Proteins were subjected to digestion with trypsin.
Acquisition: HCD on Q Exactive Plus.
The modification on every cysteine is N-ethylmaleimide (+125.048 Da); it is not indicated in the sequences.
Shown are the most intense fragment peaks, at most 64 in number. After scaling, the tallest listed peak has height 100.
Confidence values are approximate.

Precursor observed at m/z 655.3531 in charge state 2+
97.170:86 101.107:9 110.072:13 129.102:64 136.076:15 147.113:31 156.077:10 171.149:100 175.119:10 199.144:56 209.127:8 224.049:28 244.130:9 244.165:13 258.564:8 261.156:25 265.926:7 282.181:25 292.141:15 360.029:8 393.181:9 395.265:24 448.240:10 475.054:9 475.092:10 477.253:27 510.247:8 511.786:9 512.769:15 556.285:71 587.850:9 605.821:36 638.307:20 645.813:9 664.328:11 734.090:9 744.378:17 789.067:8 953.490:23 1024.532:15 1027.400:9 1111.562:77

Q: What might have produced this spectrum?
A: {"VVSAYDKVTAEK": 0.99}

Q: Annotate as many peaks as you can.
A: 147.113 = y1, 448.240 = y4, 953.490 = y8, 477.253 = y8²⁺, 1024.532 = y9, 512.769 = y9²⁺, 1111.562 = y10, 556.285 = y10²⁺, 605.821 = y11²⁺, 199.144 = b2, 129.102 = y1-H2O, 171.149 = a2, 244.130 = int. DK, 101.107 = Imm-K, 136.076 = Imm-Y

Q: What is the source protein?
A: Acyl carrier protein (A0A1B2AKC6), residues 73 to 84.

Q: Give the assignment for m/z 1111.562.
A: The identity of the m/z 1111.562 peak is y10: the last 10 residues (SAYDKVTAEK), charge 1+.

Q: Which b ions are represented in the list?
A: b2.